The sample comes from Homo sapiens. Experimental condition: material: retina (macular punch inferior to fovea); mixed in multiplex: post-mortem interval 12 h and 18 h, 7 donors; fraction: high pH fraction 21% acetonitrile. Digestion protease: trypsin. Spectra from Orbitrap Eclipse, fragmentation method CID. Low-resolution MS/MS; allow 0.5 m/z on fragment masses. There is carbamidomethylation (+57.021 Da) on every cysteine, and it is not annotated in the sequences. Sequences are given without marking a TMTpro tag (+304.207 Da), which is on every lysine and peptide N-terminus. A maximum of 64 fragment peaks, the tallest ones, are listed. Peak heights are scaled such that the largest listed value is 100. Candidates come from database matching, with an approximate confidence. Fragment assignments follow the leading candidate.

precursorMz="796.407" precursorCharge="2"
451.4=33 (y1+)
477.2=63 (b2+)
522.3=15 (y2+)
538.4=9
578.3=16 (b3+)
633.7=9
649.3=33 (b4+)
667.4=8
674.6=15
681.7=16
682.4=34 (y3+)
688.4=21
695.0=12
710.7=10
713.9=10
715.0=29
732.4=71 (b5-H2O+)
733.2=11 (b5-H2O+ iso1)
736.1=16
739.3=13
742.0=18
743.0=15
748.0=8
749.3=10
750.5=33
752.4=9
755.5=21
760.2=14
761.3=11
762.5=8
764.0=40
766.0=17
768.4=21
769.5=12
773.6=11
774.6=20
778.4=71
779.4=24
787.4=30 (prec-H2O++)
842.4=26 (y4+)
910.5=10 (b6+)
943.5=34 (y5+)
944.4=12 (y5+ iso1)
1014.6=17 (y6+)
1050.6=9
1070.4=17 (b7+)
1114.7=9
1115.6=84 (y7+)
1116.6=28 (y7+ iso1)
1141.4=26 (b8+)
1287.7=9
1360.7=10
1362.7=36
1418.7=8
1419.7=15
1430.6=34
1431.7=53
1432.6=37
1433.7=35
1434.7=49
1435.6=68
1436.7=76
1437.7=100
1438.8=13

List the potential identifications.
GDTATCCAK (0.99)

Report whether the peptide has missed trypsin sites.
No.